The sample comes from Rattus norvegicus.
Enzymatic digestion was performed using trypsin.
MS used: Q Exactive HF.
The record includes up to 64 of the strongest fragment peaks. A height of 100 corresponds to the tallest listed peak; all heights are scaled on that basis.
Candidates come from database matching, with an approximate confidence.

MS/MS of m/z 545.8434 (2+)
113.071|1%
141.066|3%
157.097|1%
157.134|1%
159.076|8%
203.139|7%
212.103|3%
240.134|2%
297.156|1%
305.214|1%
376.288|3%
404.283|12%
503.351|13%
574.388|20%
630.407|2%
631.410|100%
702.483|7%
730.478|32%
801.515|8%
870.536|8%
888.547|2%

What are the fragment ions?
203.139: y2 +AL
404.283: b1 +(tmtpro)-V
503.351: b2 +V
574.388: b3 +A
631.410: b4 +G
730.478: b5 +V
801.515: b6 +A
888.547: b7 +S
870.536: b7-H2O
376.288: a1
702.483: a5
141.066: internal AS-H2O
157.097: internal GV
159.076: internal AS
305.214: intact tag

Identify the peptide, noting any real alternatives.
1. (tmtpro)-VVAGVASAL: 99%